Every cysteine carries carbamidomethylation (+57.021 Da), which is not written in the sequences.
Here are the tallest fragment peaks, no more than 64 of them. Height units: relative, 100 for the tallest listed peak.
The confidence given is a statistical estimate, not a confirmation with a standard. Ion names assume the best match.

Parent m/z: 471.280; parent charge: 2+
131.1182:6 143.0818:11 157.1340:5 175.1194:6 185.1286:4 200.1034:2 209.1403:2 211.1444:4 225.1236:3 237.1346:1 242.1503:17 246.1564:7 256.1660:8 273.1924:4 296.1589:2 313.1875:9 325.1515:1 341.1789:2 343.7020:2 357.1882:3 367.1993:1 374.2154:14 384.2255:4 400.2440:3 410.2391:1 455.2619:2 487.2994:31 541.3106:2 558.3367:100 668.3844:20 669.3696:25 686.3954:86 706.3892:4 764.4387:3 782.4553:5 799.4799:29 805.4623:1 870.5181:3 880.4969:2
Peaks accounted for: {"y1 +R": 175.1194, "y2 +A": 246.1564, "y3 +Q": 374.2154, "y4 +L": 487.2994, "y5 +A": 558.3367, "y6 +Q": 686.3954, "y6^2": 343.7020, "y7 +L": 799.4799, "y7^2": 400.2440, "y8 +A": 870.5181, "b2 +AA": 143.0818, "b3 +L": 256.1660, "b4 +Q": 384.2255, "b5 +A": 455.2619, "y3-NH3": 357.1882, "y5-NH3": 541.3106, "y6-NH3": 669.3696, "y7-NH3": 782.4553, "b4-NH3": 367.1993, "internal AL-CO": 157.1340, "internal AL": 185.1286, "internal QA": 200.1034, "internal LQ": 242.1503, "internal ALQ": 313.1875}
Rank 1: AALQALQAR
Estimated probability: 99%
PTMs: none; Intensity explained: 87%; Backbone bonds with an ion: 8 of 8; Source protein: Glycogen debranching enzyme (LOC113495376, A0A7E5VNL0); Location: 931-939; Taxon: Trichoplusia ni; Measured neutral mass: 940.545 Da

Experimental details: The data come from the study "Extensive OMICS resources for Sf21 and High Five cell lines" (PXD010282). The study covers Spodoptera frugiperda and Trichoplusia ni. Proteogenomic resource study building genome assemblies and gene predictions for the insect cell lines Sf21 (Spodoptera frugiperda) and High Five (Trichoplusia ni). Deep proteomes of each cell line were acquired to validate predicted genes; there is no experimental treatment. Experimental condition: strain: High Five; material: cells; extract: tryptic peptides, high pH reversed-phase prefractionated; method: MaxQuant Andromeda peak list, HCD FTMS. Digested with trypsin. The software merged each recognised isotope cluster into one peak at charge 1.